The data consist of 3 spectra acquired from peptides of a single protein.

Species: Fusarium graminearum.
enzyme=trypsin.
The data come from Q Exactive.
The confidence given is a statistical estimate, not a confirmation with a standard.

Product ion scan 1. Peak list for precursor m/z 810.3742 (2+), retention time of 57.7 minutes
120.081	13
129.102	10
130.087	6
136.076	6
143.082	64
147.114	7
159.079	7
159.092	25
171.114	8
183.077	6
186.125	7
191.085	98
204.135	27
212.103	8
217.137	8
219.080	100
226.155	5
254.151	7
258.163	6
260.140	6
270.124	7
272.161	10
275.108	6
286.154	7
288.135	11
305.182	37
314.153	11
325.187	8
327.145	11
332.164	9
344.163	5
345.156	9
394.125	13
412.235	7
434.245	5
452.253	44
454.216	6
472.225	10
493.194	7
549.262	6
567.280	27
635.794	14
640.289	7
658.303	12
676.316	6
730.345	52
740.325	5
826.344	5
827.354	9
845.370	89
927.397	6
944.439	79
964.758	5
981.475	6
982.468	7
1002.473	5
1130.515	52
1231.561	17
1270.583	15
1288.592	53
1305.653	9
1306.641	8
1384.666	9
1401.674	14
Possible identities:
- SMLGTWVDYDFTGK	firm, 99%
Annotated peaks:
120.081: imm. F
129.102: y(1)-H2O
130.087: y(1)-NH3
136.076: imm. Y
147.114: y(1)
159.079: int GT
159.092: imm. W
171.114: int LG
186.125: y(2)-H2O
191.085: a(2)
204.135: y(2)
219.080: b(2)
254.151: int LGT-H2O
258.163: int WV-CO
260.140: int TW-CO
270.124: int TW-H2O
272.161: int LGT
286.154: int WV
288.135: int TW
305.182: y(3)
314.153: b(3)-H2O
327.145: int GTW-H2O
332.164: b(3)
345.156: int GTW
394.125: int DYD
434.245: y(4)-H2O
452.253: y(4)
472.225: b(5)-H2O
493.194: int VDYD
567.280: y(5)
635.794: y(11)-H2O^2+
658.303: b(6)-H2O
676.316: b(6)
730.345: y(6)
827.354: y(7)-H2O
845.370: y(7)
944.439: y(8)
1130.515: y(9)
1231.561: y(10)
1270.583: y(11)-H2O
1288.592: y(11)
1401.674: y(12)

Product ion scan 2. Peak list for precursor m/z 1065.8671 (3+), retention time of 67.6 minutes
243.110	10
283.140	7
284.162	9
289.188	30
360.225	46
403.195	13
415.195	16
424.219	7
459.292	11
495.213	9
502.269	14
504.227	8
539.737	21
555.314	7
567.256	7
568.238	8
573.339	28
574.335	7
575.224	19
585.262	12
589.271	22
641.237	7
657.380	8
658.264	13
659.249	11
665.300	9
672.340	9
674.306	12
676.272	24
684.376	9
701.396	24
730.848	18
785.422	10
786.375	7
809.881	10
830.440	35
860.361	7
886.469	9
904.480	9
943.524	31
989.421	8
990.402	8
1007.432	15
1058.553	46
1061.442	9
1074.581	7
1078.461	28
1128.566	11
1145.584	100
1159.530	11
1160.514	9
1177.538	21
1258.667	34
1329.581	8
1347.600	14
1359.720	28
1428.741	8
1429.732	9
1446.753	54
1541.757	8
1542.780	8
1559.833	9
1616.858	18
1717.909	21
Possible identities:
- ATQNC[Carbamidomethyl]TPSFAVSTITGISTLSDLEQNVAAAK	firm, 99%
Annotated peaks:
243.110: int QN
283.140: b(3)-H2O
289.188: y(3)
360.225: y(4)
415.195: b(4)
459.292: y(5)
502.269: int PSFAV
573.339: y(6)
575.224: b(5)
658.264: b(6)-H2O
659.249: b(6)-NH3
676.272: b(6)
684.376: y(7)-NH3
701.396: y(7)
830.440: y(8)
860.361: b(8)
943.524: y(9)
989.421: b(9)-H2O
990.402: b(9)-NH3
1007.432: b(9)
1058.553: y(10)
1061.442: b(10)-NH3
1078.461: b(10)
1128.566: y(11)-NH3
1145.584: y(11)
1159.530: b(11)-H2O
1160.514: b(11)-NH3
1177.538: b(11)
1258.667: y(12)
1347.600: b(13)-H2O
1359.720: y(13)
1428.741: y(14)-H2O
1429.732: y(14)-NH3
1446.753: y(14)
1559.833: y(15)
1616.858: y(16)
1717.909: y(17)

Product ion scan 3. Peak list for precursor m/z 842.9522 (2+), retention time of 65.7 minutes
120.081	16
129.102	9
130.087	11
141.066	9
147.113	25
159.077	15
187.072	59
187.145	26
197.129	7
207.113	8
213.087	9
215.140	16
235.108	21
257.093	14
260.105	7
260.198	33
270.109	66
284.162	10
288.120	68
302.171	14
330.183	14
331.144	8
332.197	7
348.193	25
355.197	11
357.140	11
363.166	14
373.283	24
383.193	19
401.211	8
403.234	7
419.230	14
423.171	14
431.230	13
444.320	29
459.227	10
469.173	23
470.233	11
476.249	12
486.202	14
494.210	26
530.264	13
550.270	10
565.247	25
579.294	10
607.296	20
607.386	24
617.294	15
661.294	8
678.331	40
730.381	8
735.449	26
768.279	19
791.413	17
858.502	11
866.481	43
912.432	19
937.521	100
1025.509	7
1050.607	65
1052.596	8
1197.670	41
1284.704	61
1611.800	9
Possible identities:
- GETLSFLAMQYAIIK	firm, 99%
Annotated peaks:
120.081: imm. F
129.102: y(1)-H2O
130.087: y(1)-NH3
147.113: y(1)
159.077: a(2)
187.072: b(2)
187.145: int TL-CO
197.129: int TL-H2O
207.113: int SF-CO
215.140: int TL
235.108: int SF
260.105: int MQ
260.198: y(2)
270.109: b(3)-H2O
284.162: int TLS-H2O
288.120: b(3)
302.171: int TLS
330.183: int LSF-H2O
331.144: int AMQ
332.197: int FLA
348.193: int LSF
363.166: int QYA
373.283: y(3)
383.193: b(4)-H2O
419.230: int SFLA
423.171: int MQY
444.320: y(4)
470.233: b(5)-H2O
476.249: int QYAI
494.210: int AMQY
607.386: y(5)
617.294: b(6)-H2O
730.381: b(7)-H2O
735.449: y(6)
866.481: y(7)
937.521: y(8)
1050.607: y(9)
1197.670: y(10)
1284.704: y(11)

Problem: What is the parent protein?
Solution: NADP-dependent oxidoreductase domain-containing protein (FUG_LOCUS145156, A0A4E9DQ27, Gibberella zeae).

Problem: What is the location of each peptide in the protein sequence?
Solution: GETLSFLAMQYAIIK (510-524), ATQNCTPSFAVSTITGISTLSDLEQNVAAAK (525-555), SMLGTWVDYDFTGK (590-603).

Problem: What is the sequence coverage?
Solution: Sequence coverage is 10% (60 of 607 residues).